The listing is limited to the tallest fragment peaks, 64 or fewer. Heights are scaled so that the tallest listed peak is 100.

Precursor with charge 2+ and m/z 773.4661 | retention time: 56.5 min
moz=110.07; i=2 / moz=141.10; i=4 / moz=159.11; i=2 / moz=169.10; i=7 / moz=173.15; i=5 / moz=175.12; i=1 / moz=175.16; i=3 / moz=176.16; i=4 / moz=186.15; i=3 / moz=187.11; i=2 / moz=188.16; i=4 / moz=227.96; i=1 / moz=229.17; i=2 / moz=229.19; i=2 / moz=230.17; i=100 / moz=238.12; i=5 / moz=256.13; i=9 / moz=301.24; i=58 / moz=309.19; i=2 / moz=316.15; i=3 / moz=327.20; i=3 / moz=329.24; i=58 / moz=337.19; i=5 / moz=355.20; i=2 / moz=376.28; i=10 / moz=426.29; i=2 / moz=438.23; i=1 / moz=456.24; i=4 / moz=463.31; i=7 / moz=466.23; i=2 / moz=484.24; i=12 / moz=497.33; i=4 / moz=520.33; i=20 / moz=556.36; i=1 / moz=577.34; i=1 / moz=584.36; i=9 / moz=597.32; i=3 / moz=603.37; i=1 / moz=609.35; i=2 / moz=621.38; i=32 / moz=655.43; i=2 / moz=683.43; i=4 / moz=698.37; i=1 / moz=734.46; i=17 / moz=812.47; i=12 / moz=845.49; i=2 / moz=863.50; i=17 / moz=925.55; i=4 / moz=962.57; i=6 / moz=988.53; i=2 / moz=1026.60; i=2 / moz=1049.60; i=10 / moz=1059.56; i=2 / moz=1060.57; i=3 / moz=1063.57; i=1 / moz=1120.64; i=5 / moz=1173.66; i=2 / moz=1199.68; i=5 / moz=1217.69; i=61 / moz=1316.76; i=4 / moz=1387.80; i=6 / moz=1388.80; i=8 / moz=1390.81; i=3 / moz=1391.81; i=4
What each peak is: 141.10 internal-PA-CO | 159.11 internal-SV-CO | 169.10 internal-PA | 187.11 internal-SV | 230.17 whole tag | 238.12 internal-PAS-H2O | 256.13 internal-PAS | 301.24 a1+ | 316.15 internal-SVE | 329.24 b1+ | 355.20 internal-PASV | 376.28 y1+ | 426.29 b2+ | 463.31 y2+ | 484.24 internal-PASVE | 497.33 b3+ | 520.33 y3+ | 556.36 a4+ | 584.36 b4+ | 597.32 internal-PASVEI | 603.37 y4-H2O+ | 609.35 y10++ | 621.38 y4+ | 655.43 a5+ | 683.43 b5+ | 734.46 y5+ | 812.47 b6+ | 845.49 y6-H2O+ | 863.50 y6+ | 925.55 b7+ | 962.57 y7+ | 1026.60 b8+ | 1049.60 y8+ | 1120.64 y9+ | 1199.68 y10-H2O+ | 1217.69 y10+
Potential peptides:
* (tmt)-VPASVEITGSK(tmt) (99%)
Elemental formula: C63[13C]8H122N14[15N]2O21
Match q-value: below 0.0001
Taxon: Drosophila melanogaster
Order taken from the database: none

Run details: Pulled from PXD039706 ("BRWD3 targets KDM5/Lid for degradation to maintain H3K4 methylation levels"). Organism of origin: Drosophila melanogaster. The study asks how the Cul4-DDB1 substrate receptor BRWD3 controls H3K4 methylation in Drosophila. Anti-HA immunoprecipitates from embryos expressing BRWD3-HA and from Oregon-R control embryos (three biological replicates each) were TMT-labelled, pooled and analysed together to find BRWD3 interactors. Sample details: material: embryos; time: 18-24 h after egg laying; extract: anti-HA immunoprecipitation; mixed conditions: BRWD3-HA IP and Oregon-R control IP, 3 replicates each. The enzyme used for digestion was trypsin. These are HCD spectra acquired on Orbitrap Fusion.